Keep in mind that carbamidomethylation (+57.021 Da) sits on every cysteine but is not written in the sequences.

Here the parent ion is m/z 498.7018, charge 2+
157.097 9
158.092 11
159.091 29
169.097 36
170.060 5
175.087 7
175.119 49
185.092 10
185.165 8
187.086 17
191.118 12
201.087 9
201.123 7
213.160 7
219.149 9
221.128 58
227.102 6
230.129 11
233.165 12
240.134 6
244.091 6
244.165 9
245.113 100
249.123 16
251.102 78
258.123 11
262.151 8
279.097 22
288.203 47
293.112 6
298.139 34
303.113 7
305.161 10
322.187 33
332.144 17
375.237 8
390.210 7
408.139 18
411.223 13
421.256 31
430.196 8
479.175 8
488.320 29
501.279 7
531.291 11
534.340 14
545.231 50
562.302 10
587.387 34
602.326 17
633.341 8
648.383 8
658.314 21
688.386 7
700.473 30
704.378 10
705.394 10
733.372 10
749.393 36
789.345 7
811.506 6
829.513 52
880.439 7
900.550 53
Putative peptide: DYEAWSPE
Match confidence: confident, 99%
Mods: none
Theoretical neutral mass: 995.3872 Da
Intensity explained: 22%
Bond coverage: 5 of 7
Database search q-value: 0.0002
Source protein: NADH dehydrogenase subunit, putative (SPO1006, Q5LUP7)
Taxon: Ruegeria pomeroyi
Observed mass: 995.389 Da
Matched peaks:
y2	245.113
a2	251.102
imm(W)	159.091
b2	279.097
b3	408.139
y3	332.144
b4	479.175
y2-H2O	227.102

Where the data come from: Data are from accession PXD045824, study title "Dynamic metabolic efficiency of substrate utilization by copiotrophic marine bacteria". Species in the dataset: Alteromonas macleodii and Ruegeria pomeroyi DSS-3. The proteins had been digested by trypsin. The instrument was Orbitrap Fusion.